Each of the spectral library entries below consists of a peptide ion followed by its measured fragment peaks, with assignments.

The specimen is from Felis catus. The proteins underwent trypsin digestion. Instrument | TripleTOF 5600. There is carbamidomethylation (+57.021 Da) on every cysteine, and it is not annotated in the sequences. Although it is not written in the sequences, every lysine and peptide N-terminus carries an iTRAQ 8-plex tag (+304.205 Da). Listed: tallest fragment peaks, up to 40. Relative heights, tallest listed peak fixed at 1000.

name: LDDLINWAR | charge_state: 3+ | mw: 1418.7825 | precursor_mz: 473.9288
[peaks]
130.063 147
139.089 116
141.092 170
143.103 84
147.110 169
159.092 449 [imm W]
169.079 92
175.119 489 [y1]
201.124 115
205.190 100
221.194 84
246.156 193 [y2]
273.138 319
284.099 100
301.133 177
305.205 432
315.182 115
372.164 84 [int. NWA]
390.304 108 [a1]
415.212 115 [y3-NH3]
418.283 247
418.307 241
432.228 131 [y3]
511.233 100
529.245 185 [y4-NH3]
529.273 92
533.306 240
533.324 296 [b2]
546.281 1000 [y4]
557.250 110
630.331 100 [b3-H2O]
647.341 92
648.328 864
648.354 990 [b3]
648.381 203
659.354 379 [y5]
659.381 225
733.442 135 [a4]
761.427 100 [b4]
772.442 89 [y6]
Conf.: very strong, 99%

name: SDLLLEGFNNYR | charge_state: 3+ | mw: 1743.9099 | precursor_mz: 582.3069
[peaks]
133.084 70
136.077 91 [imm Y]
158.090 40 [y1-NH3]
175.119 125 [y1]
201.180 62
215.142 43
219.195 55
305.207 49
321.155 45 [y2-NH3]
338.190 42
374.226 63
392.240 99 [b1]
434.250 44
451.317 49
452.221 49 [y3]
489.261 84 [b2-H2O]
507.272 1000 [b2]
566.268 92 [y4]
592.354 83 [a3]
592.371 70
620.345 552
620.366 350 [b3]
620.385 87
705.436 45
705.455 42
713.335 89 [y5]
733.410 89
733.444 250 [b4]
734.430 70
770.331 60
770.363 267 [y6]
771.343 91
771.390 70
881.388 45 [y7-H2O]
899.407 157 [y7]
899.427 75
900.379 75
1012.442 42
1012.499 82 [y8]
1013.488 48
Conf.: very strong, 99%

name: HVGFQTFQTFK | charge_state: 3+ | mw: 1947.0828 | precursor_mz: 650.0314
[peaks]
110.071 145 [imm H]
139.087 56
141.092 72
143.104 119
145.103 125
147.111 63
149.116 66
165.102 65
201.182 273
203.183 133
205.189 102
212.101 98
219.195 158
221.129 92
221.195 94
223.201 80
276.135 110 [int. FQ]
305.208 170
414.271 215 [a1]
442.268 1000 [b1]
451.313 365 [y1]
513.349 61 [a2]
541.338 267 [b2]
598.360 184 [b3]
598.372 422
699.416 152
699.445 168 [y3]
717.429 129 [a4]
717.439 88
745.417 167 [y10-NH3++]
745.429 61 [b4]
745.447 83
762.450 79
810.471 56 [y4-NH3]
873.467 53
873.478 178
873.494 61 [b5]
956.503 54
956.518 203 [b6-H2O]
974.542 52 [b6]
Conf.: very strong, 99%

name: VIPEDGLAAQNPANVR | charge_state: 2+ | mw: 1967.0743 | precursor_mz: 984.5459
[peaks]
139.085 61
141.093 58
143.104 47
147.108 41
175.121 43 [y1]
219.197 43
305.201 61
305.215 72
376.279 93 [a1]
403.281 61
404.277 1000 [b1]
489.361 73 [a2]
517.338 100
517.361 740 [b2]
539.297 43 [y5-NH3]
556.308 79
670.373 46 [y6]
798.422 50 [y7]
858.474 79 [b5]
858.521 55
869.458 73 [y8]
940.492 98 [y9]
1028.598 43 [b7]
1110.554 84
1110.591 346 [y11]
1110.621 215
1110.662 52
1225.618 55 [y12]
1354.686 63 [y13]
1412.750 56 [b11]
1433.723 58 [y14-H2O]
1451.628 66
1451.645 75
1451.672 95
1451.686 516
1451.715 583 [y14]
1451.769 177
1451.783 186
1451.798 112
1452.753 360
Conf.: very strong, 99%

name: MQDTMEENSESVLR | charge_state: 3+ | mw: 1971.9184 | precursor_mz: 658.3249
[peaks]
104.051 203 [imm M]
136.074 385
143.107 177
155.080 255
158.092 195 [y1-NH3]
175.118 992 [y1]
219.193 230
288.203 188 [y2]
305.208 195 [cleaved tag]
419.249 734
436.249 442 [b1]
474.297 247 [y4]
490.323 264
508.335 208
518.316 730
523.262 314
531.282 375
533.324 1000
564.307 214 [b2]
628.340 829
628.357 494
636.326 180
636.349 575
649.353 393
664.346 229
664.388 180
679.322 272 [b3]
690.372 212 [y6]
751.365 424
787.392 182 [y7-NH3]
791.406 281
792.445 180
793.399 308
794.427 199
847.466 188
852.418 319
922.427 220
933.475 238 [y8]
993.484 180
1034.530 230
Conf.: very strong, 99%